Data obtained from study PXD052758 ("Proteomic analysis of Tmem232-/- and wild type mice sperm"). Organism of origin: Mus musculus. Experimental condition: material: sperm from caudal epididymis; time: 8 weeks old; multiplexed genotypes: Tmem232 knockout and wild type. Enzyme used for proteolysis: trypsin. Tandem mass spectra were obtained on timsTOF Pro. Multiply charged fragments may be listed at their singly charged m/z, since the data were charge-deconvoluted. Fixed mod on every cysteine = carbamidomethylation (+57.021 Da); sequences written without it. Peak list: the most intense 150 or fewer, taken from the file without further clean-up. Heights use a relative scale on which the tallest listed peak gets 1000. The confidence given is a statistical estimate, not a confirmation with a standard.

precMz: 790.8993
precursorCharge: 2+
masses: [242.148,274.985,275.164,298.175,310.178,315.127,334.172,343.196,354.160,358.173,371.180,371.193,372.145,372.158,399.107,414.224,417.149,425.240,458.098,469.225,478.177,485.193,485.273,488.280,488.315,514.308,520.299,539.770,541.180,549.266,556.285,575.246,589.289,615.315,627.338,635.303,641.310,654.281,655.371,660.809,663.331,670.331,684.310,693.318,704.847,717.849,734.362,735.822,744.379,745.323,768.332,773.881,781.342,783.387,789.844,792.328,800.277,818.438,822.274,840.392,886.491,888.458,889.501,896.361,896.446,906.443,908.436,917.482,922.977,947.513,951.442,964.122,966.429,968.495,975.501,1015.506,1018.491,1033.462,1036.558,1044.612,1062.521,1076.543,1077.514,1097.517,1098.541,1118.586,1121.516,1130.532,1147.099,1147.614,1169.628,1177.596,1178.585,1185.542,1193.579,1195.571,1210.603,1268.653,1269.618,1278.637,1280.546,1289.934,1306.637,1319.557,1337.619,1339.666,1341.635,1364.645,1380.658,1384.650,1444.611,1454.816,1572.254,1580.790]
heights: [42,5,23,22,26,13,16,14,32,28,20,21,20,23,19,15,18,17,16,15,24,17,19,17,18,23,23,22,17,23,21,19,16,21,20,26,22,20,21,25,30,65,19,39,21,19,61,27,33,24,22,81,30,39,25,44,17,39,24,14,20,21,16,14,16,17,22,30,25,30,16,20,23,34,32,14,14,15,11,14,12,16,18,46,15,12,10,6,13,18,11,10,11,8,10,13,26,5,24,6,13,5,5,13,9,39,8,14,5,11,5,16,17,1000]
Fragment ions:
- y10, 1097.517
- y10^2+, 549.266
- y11 +L, 1210.603
- y12 +E, 1339.666
- y12^2+, 670.331
- y13^2+ +Q, 734.362
- b2 +LQ, 242.148
- b3 +E, 371.193
- b5 +LE[Cation:Na], 635.303
- b10, 1062.521
- b12 +IM, 1306.637
- y11-17, 1193.579
- b3-17, 354.160
- a3, 343.196
- a12, 1278.637
- p, 1580.790
ID: LQELEGPSVSIMQK + a sodium ion in place of a proton (+21.982 Da) (site open) (prob. 40%); alternatively none of these (prob. 60%)
Precursor neutral mass: 1579.784 Da